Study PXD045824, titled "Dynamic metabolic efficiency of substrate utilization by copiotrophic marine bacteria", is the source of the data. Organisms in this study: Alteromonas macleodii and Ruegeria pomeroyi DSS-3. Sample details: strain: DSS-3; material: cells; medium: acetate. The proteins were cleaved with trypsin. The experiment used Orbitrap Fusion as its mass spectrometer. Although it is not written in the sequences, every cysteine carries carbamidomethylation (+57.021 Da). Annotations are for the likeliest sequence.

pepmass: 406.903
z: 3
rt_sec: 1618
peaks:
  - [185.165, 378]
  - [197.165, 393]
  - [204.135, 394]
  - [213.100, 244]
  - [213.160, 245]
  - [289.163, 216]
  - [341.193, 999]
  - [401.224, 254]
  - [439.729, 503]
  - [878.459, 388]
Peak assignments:
mz,ion
185.165,LV-CO internal
204.135,y2
213.160,LV internal
289.163,y5^2
341.193,y3
401.224,prec-NH3^3
439.729,y8^2
878.459,y8
Proposed peptides:
- KLVTAEHVHGK	90%
Backbone bonds with an ion: 4 of 10; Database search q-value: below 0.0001; Protein match: Inosine-uridine preferring nucleoside hydrolase (iunH, Q5LQL8); Species: Ruegeria pomeroyi